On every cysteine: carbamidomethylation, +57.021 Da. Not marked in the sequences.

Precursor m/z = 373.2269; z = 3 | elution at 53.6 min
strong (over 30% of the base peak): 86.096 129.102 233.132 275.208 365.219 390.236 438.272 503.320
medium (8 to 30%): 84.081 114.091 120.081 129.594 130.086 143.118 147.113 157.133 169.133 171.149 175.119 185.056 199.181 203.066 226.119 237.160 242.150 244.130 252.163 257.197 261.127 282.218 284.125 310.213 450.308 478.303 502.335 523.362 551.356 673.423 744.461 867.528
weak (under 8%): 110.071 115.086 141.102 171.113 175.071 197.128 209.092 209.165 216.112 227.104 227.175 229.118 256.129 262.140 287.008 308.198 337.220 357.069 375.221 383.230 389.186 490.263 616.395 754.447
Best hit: M(+15.99)ILAGLLDKK
Assignment confidence: secure, 99%
Also possible: -
Molecular formula: C50H92N12O14S
Mass error: +1.1 ppm
Bonds covered: 7 of 9
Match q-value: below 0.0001
Protein match: rRNA pseudouridine synthase (TGME49_214210, A0A125YRK1)
Taxon: Toxoplasma gondii
Neutral mass: 1116.659 Da
Residues whose order the peaks leave open: M1-I2, G5-L6
Peak annotations:
- y1, 147.11
- y2, 275.21
- y3, 390.24
- y4, 503.32
- y4++, 252.16
- y6, 673.42
- y7, 744.46
- b2, 261.13
- y1-H2O, 129.10
- y1-NH3, 130.09
- y2-H2O, 257.20
- y2-NH3++, 129.59
- b2-CH4SO, 197.13
- b3-CH4SO, 310.21
- b5-CH4SO, 438.27
- b6-CH4SO, 551.36
- a2, 233.13
- int. LAG, 242.15
- imm. K-NH3, 84.08
- imm. L/I, 86.10

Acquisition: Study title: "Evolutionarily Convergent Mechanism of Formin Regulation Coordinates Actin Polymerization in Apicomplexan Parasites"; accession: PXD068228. Biological source: Toxoplasma gondii ME49. Sample details: strain: ME49; extract: in-gel tryptic digest. Protease: trypsin. Instrument of acquisition: Orbitrap Eclipse.